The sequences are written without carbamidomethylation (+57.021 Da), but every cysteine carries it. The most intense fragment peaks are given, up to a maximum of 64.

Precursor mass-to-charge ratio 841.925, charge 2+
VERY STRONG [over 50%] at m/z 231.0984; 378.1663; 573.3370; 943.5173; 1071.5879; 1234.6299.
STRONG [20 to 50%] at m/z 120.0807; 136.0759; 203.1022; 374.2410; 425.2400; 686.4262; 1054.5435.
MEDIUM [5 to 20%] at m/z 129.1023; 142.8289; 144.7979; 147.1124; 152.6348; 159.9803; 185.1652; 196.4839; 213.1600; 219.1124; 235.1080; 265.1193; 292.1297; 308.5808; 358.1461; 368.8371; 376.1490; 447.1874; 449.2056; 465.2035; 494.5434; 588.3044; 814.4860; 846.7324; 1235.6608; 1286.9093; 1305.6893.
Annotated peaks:
* 147.1124 = y1 +K
* 374.2410 = y3 +NL
* 573.3370 = y5 +AQ
* 686.4262 = y6 +L
* 814.4860 = y7 +Q
* 943.5173 = y8 +E
* 1071.5879 = y9 +Q
* 1234.6299 = y10 +Y
* 1305.6893 = y11 +A
* 231.0984 = b2 +TE
* 378.1663 = b3 +F
* 449.2056 = b4 +A
* 129.1023 = y1-18
* 1054.5435 = y9-17
* 203.1022 = a2
* 219.1124 = int. FA
* 235.1080 = int. AY
* 292.1297 = int. YQ
* 120.0807 = imm. F
* 136.0759 = imm. Y
Peptide: TEFAYQEQLAQNLK
Estimated confidence: secure, 99%
Mods: none | Formula: C75H115N19O25 | Intensity explained: 77% | Protein's organism: Trichoplusia ni | Measured neutral mass: 1681.835 Da | Order not shown by the fragments: T1-E2, A10-Q11, N12-L13

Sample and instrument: The study's record names Spodoptera frugiperda and Trichoplusia ni. Recorded for this sample: strain: High Five; material: cells; extract: tryptic peptides, high pH reversed-phase prefractionated; method: MaxQuant Andromeda peak list, HCD FTMS. Digested with trypsin. These are deconvoluted peaks, so an ion of higher charge, the precursor included, can appear at its 1+ m/z.